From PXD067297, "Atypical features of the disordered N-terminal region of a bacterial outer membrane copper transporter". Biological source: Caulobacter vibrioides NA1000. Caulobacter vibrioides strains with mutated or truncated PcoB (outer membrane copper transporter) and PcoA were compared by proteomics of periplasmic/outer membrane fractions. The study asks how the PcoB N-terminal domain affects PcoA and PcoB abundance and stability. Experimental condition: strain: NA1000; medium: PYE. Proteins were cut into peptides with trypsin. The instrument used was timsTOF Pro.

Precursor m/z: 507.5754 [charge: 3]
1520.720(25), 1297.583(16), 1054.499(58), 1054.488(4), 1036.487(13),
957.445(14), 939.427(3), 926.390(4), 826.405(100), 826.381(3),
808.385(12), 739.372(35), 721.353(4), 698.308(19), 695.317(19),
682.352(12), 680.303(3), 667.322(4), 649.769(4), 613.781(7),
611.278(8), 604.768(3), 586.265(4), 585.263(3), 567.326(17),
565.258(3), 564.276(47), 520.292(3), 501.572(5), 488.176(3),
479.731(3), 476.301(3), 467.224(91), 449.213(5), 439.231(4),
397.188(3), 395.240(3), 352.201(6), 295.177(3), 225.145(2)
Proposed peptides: unidentified
Precursor neutral mass: 1519.704 Da